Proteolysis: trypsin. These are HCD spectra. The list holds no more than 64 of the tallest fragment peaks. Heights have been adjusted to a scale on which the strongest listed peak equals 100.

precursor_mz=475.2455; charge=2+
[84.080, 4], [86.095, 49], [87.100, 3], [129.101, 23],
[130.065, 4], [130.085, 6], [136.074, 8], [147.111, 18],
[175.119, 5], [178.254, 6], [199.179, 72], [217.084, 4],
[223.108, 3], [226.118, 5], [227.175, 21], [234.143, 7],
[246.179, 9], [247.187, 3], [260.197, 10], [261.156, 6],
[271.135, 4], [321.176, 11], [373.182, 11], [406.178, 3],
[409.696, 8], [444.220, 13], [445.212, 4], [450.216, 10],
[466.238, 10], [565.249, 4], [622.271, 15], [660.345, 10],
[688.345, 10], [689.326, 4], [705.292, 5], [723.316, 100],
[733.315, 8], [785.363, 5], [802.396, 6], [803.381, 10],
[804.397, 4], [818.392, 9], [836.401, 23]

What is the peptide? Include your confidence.
  ILTGDESSK (confidence 99%)

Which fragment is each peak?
[(84.080, "K-NH3 immonium"), (86.095, "L/I immonium"), (87.100, "L/I immonium M+1"), (129.101, "y1-H2O"), (130.085, "y1-NH3"), (147.111, "y1"), (199.179, "a2"), (217.084, "internal ES"), (227.175, "b2"), (234.143, "y2"), (321.176, "y3"), (409.696, "y8-H2O^2+"), (450.216, "y4"), (466.238, "precursor-H2O^2+"), (565.249, "y5"), (622.271, "y6"), (705.292, "y7-H2O"), (723.316, "y7"), (785.363, "b8-H2O"), (803.381, "b8"), (818.392, "y8-H2O"), (836.401, "y8")]

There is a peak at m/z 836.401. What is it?
What appears at m/z 836.401 is y8, namely the last 8 residues (LTGDESSK), charge 1+.

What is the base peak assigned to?
m/z: 723.316 | Ion: y7 | Description: the last 7 residues (TGDESSK), charge 1+

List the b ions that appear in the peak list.
b2 and b8.